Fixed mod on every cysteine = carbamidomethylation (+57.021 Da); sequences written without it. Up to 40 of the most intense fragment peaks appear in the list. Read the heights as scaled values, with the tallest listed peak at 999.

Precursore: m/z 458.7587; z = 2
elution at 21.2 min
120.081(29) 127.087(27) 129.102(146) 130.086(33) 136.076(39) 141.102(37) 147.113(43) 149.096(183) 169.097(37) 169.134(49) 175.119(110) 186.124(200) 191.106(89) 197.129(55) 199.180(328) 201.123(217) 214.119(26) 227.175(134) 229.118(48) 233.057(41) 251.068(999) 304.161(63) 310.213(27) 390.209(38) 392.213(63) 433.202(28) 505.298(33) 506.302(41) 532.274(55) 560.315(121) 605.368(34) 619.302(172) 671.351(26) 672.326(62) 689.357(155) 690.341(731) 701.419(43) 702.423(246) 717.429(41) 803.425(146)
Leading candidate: LLASVEER
Certainty: 99%
Not ruled out: n/a
Modified residues: none
Theoretical neutral mass: 915.5025 Da
Precursor mass error: +0.3 ppm
Share of listed intensity explained: 37%
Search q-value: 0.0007
Measured neutral mass: 915.503 Da
Annotation:
120.081(29)[?] 127.087(27)[?] 129.102(146)[?] 130.086(33)[?] 136.076(39)[?] 141.102(37)[?] 147.113(43)[?] 149.096(183)[?] 169.097(37)[?] 169.134(49)[?] 175.119(110)[y1] 186.124(200)[?] 191.106(89)[?] 197.129(55)[?] 199.180(328)[a2] 201.123(217)[?] 214.119(26)[?] 227.175(134)[b2] 229.118(48)[?] 233.057(41)[?] 251.068(999)[?] 304.161(63)[y2] 310.213(27)[?] 390.209(38)[?] 392.213(63)[?] 433.202(28)[y3] 505.298(33)[?] 506.302(41)[?] 532.274(55)[y4] 560.315(121)[?] 605.368(34)[?] 619.302(172)[y5] 671.351(26)[?] 672.326(62)[y6-H2O] 689.357(155)[?] 690.341(731)[y6] 701.419(43)[?] 702.423(246)[?] 717.429(41)[?] 803.425(146)[y7]

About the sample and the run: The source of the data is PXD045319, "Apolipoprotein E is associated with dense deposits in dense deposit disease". Material from Homo sapiens was analysed. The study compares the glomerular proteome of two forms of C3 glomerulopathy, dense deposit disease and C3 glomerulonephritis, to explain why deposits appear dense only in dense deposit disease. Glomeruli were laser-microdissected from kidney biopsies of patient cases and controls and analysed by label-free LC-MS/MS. Recorded for this sample: material: laser-microdissected glomeruli (FFPE kidney biopsy). The enzyme used for digestion was trypsin.